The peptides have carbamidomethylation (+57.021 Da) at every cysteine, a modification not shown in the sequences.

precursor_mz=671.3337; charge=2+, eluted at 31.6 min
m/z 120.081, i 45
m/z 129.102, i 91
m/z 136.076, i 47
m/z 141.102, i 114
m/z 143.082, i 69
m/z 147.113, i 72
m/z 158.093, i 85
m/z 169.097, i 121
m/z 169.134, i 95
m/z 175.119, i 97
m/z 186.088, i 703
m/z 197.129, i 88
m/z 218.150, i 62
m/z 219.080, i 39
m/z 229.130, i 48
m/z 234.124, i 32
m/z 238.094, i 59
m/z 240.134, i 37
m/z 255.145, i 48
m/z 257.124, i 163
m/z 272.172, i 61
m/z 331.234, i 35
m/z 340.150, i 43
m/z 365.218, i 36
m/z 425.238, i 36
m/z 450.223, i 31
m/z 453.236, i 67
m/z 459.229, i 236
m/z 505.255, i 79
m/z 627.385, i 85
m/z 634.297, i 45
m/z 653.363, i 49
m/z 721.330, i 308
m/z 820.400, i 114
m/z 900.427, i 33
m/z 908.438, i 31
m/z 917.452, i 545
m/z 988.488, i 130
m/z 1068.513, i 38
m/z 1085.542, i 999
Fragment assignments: int. AP-28 = 141.102, int. AA = 143.082, a2 = 158.093, int. AP = 169.097, int. PV-28 = 169.134, y1 = 175.119, b2 = 186.088, int. PV = 197.129, a3 = 229.130, int. AAP = 240.134, b3 = 257.124, int. PAPV = 365.218, y8-18(2+) = 450.223, y8(2+) = 459.229, y4 = 505.255, y5 = 634.297, y6 = 721.330, y7 = 820.400, y8-17 = 900.427, y8 = 917.452, y9 = 988.488, y10-17 = 1068.513, y10 = 1085.542
ID: [Carbamyl]-AAAPAPVSEAVCR
Probability correct: 99%
Other possibilities: n/a
Modifications: carbamylation on the N-terminus
Molecular formula: C55H92N18O19S
Monoisotopic mass: 1340.6507 Da
Precursor mass error: +1.6 ppm
Explained intensity: 82%
Protein: Calpastatin (CAST, P20810)
Position in protein: 397-409
Species: Homo sapiens
Measured neutral mass: 1340.653 Da
Residues whose order the peaks leave open: A1-A2, A10-C12

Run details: Species: Homo sapiens. Conditions of this sample: clinical group: histologically normal; time: adult; material: monocytes; extract: basic reversed-phase peptide fractionation; method: basic reversed-phase fractionation, LTQ Orbitrap Elite; fraction: 23. Proteolysis was carried out with trypsin. Fragmentation = HCD.